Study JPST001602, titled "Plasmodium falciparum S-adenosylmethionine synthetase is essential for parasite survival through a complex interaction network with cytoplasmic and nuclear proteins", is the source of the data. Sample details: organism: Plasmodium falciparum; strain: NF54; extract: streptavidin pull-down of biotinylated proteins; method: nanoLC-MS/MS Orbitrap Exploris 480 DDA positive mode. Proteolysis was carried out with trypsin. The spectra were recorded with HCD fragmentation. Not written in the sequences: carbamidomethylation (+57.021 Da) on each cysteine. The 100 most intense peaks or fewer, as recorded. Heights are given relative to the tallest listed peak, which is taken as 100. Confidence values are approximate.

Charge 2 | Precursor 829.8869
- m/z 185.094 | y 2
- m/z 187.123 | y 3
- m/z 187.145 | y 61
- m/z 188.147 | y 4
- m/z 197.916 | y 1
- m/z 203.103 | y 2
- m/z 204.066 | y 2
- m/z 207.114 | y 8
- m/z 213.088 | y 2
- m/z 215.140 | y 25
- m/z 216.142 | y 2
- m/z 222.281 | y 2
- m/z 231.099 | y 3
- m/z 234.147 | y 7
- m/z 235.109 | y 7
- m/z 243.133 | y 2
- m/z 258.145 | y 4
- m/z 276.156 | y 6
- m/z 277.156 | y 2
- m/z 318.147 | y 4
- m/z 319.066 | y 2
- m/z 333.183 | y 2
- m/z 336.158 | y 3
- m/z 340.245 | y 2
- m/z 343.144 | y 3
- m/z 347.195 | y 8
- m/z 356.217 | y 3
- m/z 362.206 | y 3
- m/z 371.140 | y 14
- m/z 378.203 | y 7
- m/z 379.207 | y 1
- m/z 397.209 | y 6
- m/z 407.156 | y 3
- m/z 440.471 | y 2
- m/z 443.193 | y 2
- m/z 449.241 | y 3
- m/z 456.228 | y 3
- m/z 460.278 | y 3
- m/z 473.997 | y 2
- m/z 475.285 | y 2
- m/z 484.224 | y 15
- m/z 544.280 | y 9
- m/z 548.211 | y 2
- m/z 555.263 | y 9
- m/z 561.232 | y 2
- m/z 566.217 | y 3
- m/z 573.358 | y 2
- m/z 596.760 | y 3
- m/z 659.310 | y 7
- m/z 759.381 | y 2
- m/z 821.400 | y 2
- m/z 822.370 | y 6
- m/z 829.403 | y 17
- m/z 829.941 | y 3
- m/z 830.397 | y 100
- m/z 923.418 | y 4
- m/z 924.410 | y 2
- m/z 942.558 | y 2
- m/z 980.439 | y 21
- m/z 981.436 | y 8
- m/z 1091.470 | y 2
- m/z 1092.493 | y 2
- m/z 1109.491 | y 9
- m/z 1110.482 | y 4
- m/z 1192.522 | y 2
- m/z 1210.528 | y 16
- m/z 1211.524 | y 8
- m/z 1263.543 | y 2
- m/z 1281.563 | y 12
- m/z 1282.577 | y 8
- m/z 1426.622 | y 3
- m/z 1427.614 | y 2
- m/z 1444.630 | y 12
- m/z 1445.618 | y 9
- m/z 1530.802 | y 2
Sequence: TIYATEGTYDFYSK
Estimated probability: 0.99
Calculated mass: 1657.7512 Da
Share of listed intensity explained: 53%
Backbone bonds with an ion: 11 of 13
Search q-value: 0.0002
Observed mass: 1657.759 Da
Cleavage: one end was not made by the enzyme
Order taken from the database: T1-I2, S13-K14
Annotated peaks: 187.15: a2; 188.15: a2 iso1; 203.10: internal TE-28; 207.11: internal YA-28; 213.09: internal TE-18; 215.14: b2; 216.14: b2 iso1; 231.10: internal TE; 234.15: y2; 235.11: internal YA; 277.16: internal IY; 318.15: internal YAT-18; 336.16: internal YAT; 378.20: b3; 379.21: b3 iso1; 397.21: y3; 449.24: b4; 544.28: y4; 596.76: y10-18(2+); 659.31: y5; 822.37: y6; 923.42: y7; 980.44: y8; 981.44: y8 iso1; 1091.47: y9-18; 1109.49: y9; 1192.52: y10-18; 1210.53: y10; 1211.52: y10 iso1; 1263.54: y11-18; 1281.56: y11; 1282.58: y11 iso1; 1426.62: y12-18; 1427.61: y12-18 iso1; 1444.63: y12